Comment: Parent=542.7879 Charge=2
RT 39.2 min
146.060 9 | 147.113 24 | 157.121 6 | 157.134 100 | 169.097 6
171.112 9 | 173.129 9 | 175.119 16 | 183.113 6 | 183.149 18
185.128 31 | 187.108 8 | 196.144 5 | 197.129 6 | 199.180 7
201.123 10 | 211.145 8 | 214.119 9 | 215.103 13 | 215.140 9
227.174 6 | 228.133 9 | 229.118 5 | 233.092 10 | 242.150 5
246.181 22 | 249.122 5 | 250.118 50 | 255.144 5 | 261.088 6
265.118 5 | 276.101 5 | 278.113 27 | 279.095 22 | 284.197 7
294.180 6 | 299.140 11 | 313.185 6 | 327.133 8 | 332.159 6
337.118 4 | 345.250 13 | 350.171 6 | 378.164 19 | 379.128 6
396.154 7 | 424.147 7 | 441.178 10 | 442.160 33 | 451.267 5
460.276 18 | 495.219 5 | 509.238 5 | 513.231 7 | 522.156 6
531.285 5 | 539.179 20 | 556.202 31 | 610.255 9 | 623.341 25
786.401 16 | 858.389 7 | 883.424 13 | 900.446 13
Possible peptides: {"ALNYYDVVK": "almost certain"}
Formula: C51H77N11O15
Precursor error: +1.1 ppm
Share of listed intensity explained: 45%
Backbone bonds with an ion: 7 of 8
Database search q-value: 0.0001
Protein match: Peptide hydrolase (MMYC01_200199, A0A175WJZ7)
Organism: Madurella mycetomatis
Neutral mass: 1083.561 Da
Residues the ladder does not order: A1-L2
Explained peaks: [(147.11, "y(1)"), (157.13, "a(2)"), (185.13, "b(2)"), (246.18, "y(2)"), (345.25, "y(3)"), (378.16, "int(YDV)"), (441.18, "int(NYY)"), (442.16, "int(YYD)"), (460.28, "y(4)"), (556.20, "int(NYYD)"), (623.34, "y(5)"), (786.40, "y(6)"), (883.42, "y(7)-NH3"), (900.45, "y(7)")]

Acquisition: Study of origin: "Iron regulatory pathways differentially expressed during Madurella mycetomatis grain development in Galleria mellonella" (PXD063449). The material is from Madurella mycetomatis. Sample conditions: strain: MM55; material: mycelia; treatment: iron limitation; time: 7 days; medium: iron-deplete yeast nitrogen base with glucose and glutamine, pH 6.5; extract: SDS lysate, FASP tryptic digest. Digest: trypsin. The measurements used Q Exactive as the mass spectrometer and HCD for fragmentation.